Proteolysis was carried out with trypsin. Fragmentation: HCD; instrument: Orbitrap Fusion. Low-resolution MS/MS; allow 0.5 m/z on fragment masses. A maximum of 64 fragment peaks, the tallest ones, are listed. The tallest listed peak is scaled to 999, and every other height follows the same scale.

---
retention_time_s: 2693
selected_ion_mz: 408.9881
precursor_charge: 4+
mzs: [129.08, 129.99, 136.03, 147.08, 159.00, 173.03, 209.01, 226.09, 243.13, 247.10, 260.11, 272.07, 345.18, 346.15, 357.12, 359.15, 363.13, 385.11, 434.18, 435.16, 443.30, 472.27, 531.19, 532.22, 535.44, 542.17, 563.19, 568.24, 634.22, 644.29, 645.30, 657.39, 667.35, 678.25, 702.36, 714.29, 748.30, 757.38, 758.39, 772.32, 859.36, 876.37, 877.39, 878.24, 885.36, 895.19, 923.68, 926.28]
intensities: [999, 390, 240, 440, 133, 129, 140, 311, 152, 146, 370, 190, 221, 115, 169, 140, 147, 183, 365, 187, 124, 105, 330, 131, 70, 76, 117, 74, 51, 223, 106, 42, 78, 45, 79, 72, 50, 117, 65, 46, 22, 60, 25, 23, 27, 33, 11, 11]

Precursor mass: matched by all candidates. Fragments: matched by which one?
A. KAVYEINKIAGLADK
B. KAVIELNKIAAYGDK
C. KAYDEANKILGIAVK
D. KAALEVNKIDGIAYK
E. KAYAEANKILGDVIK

Choose E, KAYAEANKILGDVIK. Matched b and y fragment ions: 3 for A, 2 for B, 6 for C, 3 for D and 16 for E.

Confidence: 99%
Ions assigned: 129.08 y1-H2O, 136.03 imm. Y, 147.08 y1, 243.13 y2-NH3, 260.11 y2, 345.18 b3-H2O, 359.15 y3, 363.13 b3, 434.18 b4, 443.30 y8++, 531.19 y5, 532.22 y5 isotope, 563.19 b5, 634.22 b6, 644.29 y6, 645.30 y6 isotope, 678.25 b13-H2O++, 748.30 b7, 757.38 y7, 758.39 y7 isotope, 859.36 b8-NH3, 876.37 b8, 877.39 b8 isotope, 885.36 y8